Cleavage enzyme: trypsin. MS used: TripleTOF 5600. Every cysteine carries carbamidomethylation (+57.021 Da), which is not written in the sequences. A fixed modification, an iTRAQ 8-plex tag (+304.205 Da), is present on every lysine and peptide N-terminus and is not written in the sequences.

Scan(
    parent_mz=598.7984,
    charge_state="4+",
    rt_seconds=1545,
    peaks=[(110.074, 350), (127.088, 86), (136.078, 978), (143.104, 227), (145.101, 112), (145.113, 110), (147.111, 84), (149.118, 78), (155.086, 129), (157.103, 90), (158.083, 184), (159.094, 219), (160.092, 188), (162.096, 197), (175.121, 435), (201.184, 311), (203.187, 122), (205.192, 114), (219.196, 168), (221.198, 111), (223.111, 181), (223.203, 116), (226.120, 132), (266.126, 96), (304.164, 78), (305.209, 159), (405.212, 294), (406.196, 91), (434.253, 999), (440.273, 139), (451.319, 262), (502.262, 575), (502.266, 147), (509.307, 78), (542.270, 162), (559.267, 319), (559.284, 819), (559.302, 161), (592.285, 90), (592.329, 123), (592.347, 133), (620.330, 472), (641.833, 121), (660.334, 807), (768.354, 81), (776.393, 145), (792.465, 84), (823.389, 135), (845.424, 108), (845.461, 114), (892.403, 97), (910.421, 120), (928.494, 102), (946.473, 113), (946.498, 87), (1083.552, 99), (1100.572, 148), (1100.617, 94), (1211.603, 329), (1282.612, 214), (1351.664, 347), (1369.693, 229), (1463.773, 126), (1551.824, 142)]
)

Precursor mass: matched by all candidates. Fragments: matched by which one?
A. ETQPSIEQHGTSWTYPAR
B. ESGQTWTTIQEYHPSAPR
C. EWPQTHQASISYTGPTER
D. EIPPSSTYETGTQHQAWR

The answer is C.

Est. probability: 99%
Peak identities: 110.074 [imm H]; 136.078 [imm Y]; 159.094 [imm W]; 175.121 [y(1)]; 226.120 [internal-PQ]; 266.126 [internal-HQ]; 304.164 [y(2)]; 405.212 [y(3)]; 434.253 [b(1)]; 502.262 [y(4)]; 542.270 [b(6)(2+)]; 559.267 [y(15)(3+)]; 559.284 [y(5)]; 592.285 [internal-PQTHQ]; 592.347 [a(2)]; 620.330 [b(2)]; 641.833 [b(8)(2+)]; 660.334 [y(6)]; 776.393 [b(11)-18(2+)]; 823.389 [y(7)]; 845.461 [b(4)]; 892.403 [y(8)-18]; 910.421 [y(8)]; 928.494 [b(5)-18]; 946.498 [b(5)]; 1083.552 [b(6)]; 1211.603 [b(7)]; 1351.664 [b(9)-18]; 1369.693 [b(9)]